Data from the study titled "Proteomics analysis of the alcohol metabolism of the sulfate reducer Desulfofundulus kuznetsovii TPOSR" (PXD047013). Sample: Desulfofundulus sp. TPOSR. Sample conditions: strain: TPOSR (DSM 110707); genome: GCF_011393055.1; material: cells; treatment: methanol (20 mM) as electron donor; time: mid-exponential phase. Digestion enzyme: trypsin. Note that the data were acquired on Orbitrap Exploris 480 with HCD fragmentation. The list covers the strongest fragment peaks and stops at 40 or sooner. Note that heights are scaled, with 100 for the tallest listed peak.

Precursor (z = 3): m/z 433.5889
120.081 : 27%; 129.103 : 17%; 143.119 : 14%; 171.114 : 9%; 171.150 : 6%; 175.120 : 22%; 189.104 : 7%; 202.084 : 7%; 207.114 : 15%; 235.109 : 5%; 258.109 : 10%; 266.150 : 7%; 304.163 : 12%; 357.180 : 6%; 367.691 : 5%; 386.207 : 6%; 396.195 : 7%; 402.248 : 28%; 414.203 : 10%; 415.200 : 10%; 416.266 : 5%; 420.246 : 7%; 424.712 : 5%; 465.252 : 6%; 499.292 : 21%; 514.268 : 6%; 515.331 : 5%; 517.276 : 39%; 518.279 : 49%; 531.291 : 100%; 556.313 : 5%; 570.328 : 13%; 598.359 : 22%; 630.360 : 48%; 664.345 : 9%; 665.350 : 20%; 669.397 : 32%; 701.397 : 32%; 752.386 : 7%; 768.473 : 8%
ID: LKDAAVAVVQER
Confidence: very high
Matched intensity: 53% | Bonds covered: 6 of 11 | From protein: Formiminotetrahydrofolate cyclodeaminase (SAMN02745219_02209, A0A1M6I5P9) | Residues: 197-208
Peak labels:
143.119: int. AV-CO
171.114: int. AV
175.120: y1
258.109: int. QE
266.150: y4++
304.163: y2
357.180: int. VQE
386.207: int. KDAA
415.200: y3-NH3
499.292: b5
514.268: y4-NH3
531.291: y4
598.359: b6
630.360: y5
669.397: b7
701.397: y6